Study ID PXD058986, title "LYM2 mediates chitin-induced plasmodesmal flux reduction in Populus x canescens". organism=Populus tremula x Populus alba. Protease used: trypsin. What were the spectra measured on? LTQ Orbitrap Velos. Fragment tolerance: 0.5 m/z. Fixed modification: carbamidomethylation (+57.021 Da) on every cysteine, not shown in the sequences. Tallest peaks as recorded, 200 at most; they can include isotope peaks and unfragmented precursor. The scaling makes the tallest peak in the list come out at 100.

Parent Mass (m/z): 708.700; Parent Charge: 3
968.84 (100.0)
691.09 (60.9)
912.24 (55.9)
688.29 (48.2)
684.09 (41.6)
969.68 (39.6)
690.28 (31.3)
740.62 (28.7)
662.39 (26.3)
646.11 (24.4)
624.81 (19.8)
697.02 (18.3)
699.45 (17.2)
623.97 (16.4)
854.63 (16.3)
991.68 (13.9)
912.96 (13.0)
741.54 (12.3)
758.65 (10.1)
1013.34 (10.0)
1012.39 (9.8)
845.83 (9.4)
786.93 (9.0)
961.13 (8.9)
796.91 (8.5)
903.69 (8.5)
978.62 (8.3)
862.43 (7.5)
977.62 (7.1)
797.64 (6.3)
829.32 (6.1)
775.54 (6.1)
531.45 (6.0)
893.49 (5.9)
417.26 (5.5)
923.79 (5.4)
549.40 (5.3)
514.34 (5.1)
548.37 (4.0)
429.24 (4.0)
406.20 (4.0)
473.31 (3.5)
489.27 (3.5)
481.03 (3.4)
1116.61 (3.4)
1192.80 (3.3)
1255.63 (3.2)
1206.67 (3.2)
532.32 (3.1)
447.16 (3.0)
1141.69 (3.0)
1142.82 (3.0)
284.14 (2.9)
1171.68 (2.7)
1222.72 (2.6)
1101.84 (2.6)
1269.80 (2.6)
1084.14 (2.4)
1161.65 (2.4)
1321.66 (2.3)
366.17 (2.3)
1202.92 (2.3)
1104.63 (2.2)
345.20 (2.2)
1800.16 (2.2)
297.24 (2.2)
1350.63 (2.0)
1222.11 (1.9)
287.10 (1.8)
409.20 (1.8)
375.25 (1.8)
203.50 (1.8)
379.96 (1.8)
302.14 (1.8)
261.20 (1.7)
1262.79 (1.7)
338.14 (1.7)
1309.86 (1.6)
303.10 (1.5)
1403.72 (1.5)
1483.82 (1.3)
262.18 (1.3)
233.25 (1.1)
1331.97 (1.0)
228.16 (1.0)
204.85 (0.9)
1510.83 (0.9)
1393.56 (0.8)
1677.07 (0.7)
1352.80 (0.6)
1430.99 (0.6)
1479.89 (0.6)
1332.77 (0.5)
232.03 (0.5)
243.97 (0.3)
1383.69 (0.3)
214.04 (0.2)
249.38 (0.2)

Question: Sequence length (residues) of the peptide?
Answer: 20 amino acid residues.

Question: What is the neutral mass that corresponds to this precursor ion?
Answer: 2123.078 Da [(m/z − 1.00728) × 3].

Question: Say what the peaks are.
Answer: 447.16 -> y4, 548.37 -> y5, 662.39 -> y6, 775.54 -> y7, 862.43 -> y8, 977.62 -> y9, 489.27 -> y9++, 684.09 -> y13++, 740.62 -> y14++, 796.91 -> y15++, 854.63 -> y16++, 912.24 -> y17++, 968.84 -> y18++, 646.11 -> y18+++, 1012.39 -> y19++, 417.26 -> b4, 429.24 -> y4-H2O, 284.14 -> b3-H2O, 514.34 -> b5-H2O, 758.65 -> b7 or y7-NH3, 845.83 -> y16-H2O++ or y16-NH3++

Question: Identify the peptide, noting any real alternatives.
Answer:
1) TSLDDLLGGFKDSINTSVNK (0.99)

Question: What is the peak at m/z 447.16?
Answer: m/z 447.16 is assigned as y4, that is, the last 4 residues (SVNK), charge 1+.

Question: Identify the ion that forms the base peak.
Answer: Peak at m/z 968.84, assigned y18++: the last 18 residues (LDDLLGGFKDSINTSVNK), charge 2+.